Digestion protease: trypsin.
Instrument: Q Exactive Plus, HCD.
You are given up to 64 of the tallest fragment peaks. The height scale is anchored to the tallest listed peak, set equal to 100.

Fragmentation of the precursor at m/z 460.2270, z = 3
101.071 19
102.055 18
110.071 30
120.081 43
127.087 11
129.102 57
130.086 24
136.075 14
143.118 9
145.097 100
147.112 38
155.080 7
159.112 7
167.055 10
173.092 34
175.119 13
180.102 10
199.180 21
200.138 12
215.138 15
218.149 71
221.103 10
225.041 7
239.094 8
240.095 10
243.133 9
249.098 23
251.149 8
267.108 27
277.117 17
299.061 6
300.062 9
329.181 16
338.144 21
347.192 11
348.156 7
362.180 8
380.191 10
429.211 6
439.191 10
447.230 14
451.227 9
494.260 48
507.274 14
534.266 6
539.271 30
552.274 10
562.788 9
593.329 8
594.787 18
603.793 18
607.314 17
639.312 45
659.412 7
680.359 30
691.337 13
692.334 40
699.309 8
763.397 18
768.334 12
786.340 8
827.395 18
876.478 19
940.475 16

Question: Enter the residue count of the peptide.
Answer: 12 residues long.

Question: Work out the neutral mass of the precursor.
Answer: Take the m/z, subtract 1.00728, multiply what remains by 3, and you get 1377.659 Da.

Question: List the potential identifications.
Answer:
  TAEHLM(ox)SVFEAK, 99%

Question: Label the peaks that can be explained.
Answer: y1 = 147.112 | y2 = 218.149 | y3 = 347.192 | y4 = 494.260 | y5 = 593.329 | y6 = 680.359 | y7 = 827.395 | y8 = 940.475 | y9²⁺ = 539.271 | y10²⁺ = 603.793 | y11²⁺ = 639.312 | b2 = 173.092 | b4 = 439.191 | b5 = 552.274 | b6 = 699.309 | b7 = 786.340 | y1-H2O = 129.102 | y1-NH3 = 130.086 | y2-H2O = 200.138 | y3-H2O = 329.181 | y7-CH4SO = 763.397 | y8-CH4SO = 876.478 | y9-CH4SO²⁺ = 507.274 | y10-H2O²⁺ = 594.787 | y11-CH4SO²⁺ = 607.314 | b2-H2O = 155.080 | b5-H2O = 534.266 | b7-H2O = 768.334 | a2 = 145.097 | EH-H2O internal = 249.098 | HL internal = 251.149 | EH internal = 267.108 | FE internal = 277.117 | AEH internal = 338.144 | LM(ox)S internal = 348.156 | EHL-H2O internal = 362.180 | EHL internal = 380.191 | AEHL internal = 451.227 | imm E = 102.055 | imm H = 110.071 | imm F = 120.081

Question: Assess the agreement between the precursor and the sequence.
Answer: The expected m/z is 460.2272, making the error -0.5 ppm.

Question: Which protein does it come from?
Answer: Spermatogenesis-associated protein 20-like TRX domain-containing protein (AXG93_369s1010, A0A176VST0), residues 781 to 792 (not unique: other genes encoding it, 1).